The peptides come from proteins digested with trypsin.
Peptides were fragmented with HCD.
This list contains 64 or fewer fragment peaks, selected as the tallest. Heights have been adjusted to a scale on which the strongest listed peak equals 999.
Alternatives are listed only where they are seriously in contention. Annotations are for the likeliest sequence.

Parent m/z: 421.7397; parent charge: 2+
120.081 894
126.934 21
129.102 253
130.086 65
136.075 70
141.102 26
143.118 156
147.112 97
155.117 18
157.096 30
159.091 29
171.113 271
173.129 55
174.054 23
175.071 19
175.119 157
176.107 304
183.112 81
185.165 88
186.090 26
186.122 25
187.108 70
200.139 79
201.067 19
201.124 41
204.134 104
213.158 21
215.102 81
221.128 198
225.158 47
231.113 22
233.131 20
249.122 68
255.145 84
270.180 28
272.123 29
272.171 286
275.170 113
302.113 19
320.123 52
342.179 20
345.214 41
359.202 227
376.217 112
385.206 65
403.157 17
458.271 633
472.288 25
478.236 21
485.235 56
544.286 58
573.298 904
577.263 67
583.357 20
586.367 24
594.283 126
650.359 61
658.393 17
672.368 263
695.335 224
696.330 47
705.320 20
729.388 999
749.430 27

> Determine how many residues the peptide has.
8 residues long.

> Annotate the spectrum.
175.119 y1
272.171 y2
359.202 y3
458.271 y4
573.298 y5
672.368 y6
729.388 y7
171.113 b2
270.180 b3
385.206 b4
255.145 y2-NH3
342.179 y3-NH3
221.128 y4-NH3^2
143.118 a2
129.102 int. GV-CO
157.096 int. GV
187.108 int. VS
215.102 int. VD
272.123 int. GVD

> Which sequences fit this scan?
{"LGVDVSPR": "99%"}

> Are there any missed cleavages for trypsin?
There are none.

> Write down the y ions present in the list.
y1, y2, y3, y4, y5, y6 and y7.